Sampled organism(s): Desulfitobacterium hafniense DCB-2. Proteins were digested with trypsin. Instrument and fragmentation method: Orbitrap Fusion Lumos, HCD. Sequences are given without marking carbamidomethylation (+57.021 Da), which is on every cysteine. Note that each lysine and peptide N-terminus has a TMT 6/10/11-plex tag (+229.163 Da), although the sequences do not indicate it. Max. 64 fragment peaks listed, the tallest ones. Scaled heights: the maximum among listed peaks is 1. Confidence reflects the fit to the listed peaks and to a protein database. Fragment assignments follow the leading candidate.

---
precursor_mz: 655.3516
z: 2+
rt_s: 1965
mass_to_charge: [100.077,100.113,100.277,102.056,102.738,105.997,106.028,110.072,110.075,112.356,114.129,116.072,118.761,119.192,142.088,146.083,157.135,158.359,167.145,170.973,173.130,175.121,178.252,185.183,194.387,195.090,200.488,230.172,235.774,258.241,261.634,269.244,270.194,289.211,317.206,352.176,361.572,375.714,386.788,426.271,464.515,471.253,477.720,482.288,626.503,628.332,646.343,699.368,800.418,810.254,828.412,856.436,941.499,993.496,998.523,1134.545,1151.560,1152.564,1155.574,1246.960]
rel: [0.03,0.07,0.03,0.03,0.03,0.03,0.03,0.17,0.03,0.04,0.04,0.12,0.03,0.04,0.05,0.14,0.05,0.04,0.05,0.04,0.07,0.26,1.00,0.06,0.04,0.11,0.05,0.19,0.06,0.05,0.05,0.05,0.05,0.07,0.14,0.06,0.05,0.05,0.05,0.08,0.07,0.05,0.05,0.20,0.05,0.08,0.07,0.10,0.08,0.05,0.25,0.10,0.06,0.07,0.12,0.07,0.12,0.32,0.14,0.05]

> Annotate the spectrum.
y1 175.12 | y4 482.29 | y8 856.44 | y9 993.50 | b1 317.21 | b4 628.33 | b5 699.37 | b6 828.41 | b7 941.50 | b7 2+ 471.25 | b8 998.52 | y3-NH3 352.18 | a1 289.21 | a2 426.27 | a6 800.42 | parent-H2O 2+ 646.34 | imm E 102.06 | imm H 110.07 | tag ion 230.17

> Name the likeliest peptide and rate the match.
SHSSAEIGHR - 0.99

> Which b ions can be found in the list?
b1, b4, b5, b6, b7 and b8.

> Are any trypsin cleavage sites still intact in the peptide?
No site was missed.